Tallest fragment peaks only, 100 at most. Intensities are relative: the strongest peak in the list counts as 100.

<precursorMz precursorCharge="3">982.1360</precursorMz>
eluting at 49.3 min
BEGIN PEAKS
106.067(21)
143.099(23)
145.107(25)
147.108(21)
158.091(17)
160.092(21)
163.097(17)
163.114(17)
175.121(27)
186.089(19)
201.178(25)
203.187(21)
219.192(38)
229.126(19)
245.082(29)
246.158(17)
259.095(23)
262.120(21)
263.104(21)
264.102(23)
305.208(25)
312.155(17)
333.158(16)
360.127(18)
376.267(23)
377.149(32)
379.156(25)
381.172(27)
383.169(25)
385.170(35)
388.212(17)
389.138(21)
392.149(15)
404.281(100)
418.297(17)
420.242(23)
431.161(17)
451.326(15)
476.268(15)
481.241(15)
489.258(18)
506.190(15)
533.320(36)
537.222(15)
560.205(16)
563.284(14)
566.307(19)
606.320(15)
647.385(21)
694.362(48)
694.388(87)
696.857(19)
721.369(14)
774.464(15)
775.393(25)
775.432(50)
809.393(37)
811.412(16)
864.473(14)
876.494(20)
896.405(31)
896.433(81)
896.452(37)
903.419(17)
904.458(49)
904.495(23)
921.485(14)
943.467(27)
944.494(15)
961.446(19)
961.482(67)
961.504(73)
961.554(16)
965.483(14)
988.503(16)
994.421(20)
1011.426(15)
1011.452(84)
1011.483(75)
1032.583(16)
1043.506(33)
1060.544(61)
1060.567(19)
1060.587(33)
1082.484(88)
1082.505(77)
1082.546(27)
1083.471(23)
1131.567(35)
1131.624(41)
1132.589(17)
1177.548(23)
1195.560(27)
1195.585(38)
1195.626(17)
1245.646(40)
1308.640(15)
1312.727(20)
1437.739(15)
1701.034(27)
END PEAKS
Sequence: (itraq8)-VENQEGVANFDEILAN(deam)SDAFMVAR
Est. probability: 99%
Monoisotopic mass: 2943.4227 Da
Bond coverage: 20 of 23
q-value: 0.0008
Protein match: Pyruvate kinase (Ahy_A04g020321, A0A445DHF2)
Observed mass: 2943.386 Da
Residues whose order the peaks leave open: F10-D11, A19-F20, M21-V22
Peaks accounted for: y1-NH3 at 158.091; y1 at 175.121; y2-NH3 at 229.126; y2 at 246.158; cleaved tag at 305.208; int(ANF) at 333.158; int(NFD) at 377.149; int(FDE) at 392.149; b1 at 404.281; y4 at 476.268; int(NFDE) at 506.190; b2 at 533.320; y5-NH3 at 606.320; b3 at 647.385; y6 at 694.362; b4 at 775.432; y7 at 809.393; y8 at 896.433; b5 at 904.458; b6-H2O at 943.467; b6-NH3 at 944.494; b6 at 961.482; y9-NH3 at 994.421; y9 at 1011.452; b7-NH3 at 1043.506; b7 at 1060.567; y10 at 1082.484; y10 isotope at 1083.471; b8 at 1131.567; b8 isotope at 1132.589; y11-H2O at 1177.548; y11 at 1195.585; b9 at 1245.646; y12 at 1308.640; y13 at 1437.739

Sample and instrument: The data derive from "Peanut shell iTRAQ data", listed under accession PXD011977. Organism: Arachis hypogaea. Sample details: run type: fraction series; material: shell; extract: high-pH reversed-phase peptide fraction; itraq channels: mixed treatment conditions. Proteolysis was carried out with trypsin. Instrument: TripleTOF 5600.